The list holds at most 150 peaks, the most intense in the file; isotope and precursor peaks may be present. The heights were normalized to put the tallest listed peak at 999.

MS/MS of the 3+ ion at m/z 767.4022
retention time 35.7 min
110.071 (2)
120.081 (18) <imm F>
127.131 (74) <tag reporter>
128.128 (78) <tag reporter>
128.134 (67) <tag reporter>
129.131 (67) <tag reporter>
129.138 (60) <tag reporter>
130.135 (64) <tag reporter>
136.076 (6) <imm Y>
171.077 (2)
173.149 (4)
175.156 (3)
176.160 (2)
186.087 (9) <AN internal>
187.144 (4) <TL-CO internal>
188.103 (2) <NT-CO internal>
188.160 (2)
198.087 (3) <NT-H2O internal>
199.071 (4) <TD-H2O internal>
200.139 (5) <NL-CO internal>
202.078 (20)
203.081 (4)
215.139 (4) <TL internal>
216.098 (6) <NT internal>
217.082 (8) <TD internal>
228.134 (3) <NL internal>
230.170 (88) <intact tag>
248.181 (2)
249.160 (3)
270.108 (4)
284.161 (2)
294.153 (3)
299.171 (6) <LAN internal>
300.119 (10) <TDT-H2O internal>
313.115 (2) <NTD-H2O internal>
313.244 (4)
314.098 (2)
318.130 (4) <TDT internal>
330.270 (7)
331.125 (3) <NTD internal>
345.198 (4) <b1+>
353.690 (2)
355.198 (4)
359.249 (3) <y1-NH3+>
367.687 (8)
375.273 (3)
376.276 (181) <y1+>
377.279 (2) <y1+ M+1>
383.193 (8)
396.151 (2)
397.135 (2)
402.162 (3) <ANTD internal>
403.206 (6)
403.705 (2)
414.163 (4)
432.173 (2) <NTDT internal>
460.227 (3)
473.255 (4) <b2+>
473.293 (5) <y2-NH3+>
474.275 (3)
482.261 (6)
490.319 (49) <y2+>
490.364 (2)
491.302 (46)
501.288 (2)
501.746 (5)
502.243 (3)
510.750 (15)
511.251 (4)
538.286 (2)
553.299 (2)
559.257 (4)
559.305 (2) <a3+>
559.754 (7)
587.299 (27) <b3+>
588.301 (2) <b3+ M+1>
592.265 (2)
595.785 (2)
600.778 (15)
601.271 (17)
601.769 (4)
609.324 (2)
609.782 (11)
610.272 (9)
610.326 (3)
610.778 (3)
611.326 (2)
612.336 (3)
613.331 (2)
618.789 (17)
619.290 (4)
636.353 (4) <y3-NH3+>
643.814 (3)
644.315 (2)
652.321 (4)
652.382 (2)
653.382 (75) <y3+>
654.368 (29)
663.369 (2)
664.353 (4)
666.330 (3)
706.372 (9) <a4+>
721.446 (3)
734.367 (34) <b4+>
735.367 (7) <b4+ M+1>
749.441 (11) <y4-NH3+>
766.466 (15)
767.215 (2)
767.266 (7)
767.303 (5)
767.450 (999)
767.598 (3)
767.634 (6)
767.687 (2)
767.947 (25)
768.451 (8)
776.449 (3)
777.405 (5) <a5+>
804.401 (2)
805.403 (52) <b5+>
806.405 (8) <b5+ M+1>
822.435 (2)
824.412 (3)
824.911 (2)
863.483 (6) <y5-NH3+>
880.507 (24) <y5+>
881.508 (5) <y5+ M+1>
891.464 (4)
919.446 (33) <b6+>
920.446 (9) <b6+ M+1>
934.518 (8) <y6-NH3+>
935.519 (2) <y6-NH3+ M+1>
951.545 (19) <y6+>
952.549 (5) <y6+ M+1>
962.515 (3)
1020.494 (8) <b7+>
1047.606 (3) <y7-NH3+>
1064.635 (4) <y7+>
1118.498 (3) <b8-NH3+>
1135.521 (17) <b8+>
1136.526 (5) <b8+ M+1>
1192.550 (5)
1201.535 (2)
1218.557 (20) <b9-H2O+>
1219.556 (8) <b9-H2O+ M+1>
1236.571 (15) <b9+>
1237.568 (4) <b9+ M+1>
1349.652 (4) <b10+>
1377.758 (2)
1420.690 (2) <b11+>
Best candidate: (tmt)-DQNFANTDTLANLYNK(tmt) (prob. 99%)
Molecular formula: C95[13C]8H160N24[15N]2O33
Error: -0.1 ppm
Matched intensity: 47%
From protein: DUF255 domain-containing protein (EU348_03420, A0A411DIR9)
Location: 336-351
Order not shown by the fragments: N12-L13

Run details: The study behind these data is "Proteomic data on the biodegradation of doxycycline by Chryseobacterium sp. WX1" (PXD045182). organism=Chryseobacterium sp. P567. Sample details: strain: WX1; material: cells; time: 24 h; medium: doxycycline degradation medium. Enzymatic digestion was performed using trypsin. Spectra were recorded on Orbitrap Exploris 480 using HCD fragmentation.